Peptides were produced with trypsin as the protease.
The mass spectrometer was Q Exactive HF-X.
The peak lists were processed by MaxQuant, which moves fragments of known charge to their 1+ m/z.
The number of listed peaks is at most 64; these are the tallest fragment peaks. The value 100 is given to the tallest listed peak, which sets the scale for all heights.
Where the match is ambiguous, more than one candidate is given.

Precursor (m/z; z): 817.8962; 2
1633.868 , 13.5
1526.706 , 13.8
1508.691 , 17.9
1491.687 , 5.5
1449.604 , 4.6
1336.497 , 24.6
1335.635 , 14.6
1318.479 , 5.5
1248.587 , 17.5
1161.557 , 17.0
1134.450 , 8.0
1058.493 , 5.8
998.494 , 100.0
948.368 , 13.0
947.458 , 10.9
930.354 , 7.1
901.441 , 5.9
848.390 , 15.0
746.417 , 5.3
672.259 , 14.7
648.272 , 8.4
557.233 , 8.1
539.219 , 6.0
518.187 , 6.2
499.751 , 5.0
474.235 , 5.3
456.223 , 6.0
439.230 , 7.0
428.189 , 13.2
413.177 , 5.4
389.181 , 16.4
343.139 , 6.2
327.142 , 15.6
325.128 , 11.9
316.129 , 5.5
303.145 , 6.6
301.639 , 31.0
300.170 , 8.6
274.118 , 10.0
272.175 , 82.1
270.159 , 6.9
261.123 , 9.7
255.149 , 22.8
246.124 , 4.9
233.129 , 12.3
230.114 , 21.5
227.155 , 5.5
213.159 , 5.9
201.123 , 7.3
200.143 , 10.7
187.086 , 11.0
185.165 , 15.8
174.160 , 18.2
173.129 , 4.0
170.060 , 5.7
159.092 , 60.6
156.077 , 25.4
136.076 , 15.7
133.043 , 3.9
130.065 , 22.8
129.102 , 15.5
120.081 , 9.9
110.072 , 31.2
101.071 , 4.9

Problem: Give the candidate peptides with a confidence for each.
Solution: {"ISWSYPAYLDTYR": "99%"}

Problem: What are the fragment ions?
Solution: {"439.23": "y3", "901.44": "y7", "998.49": "y8", "499.75": "y8++", "1161.56": "y9", "1248.59": "y10", "201.12": "b2", "474.24": "b4", "456.22": "b4-H2O", "173.13": "a2", "136.08": "imm. Y", "159.09": "imm. W"}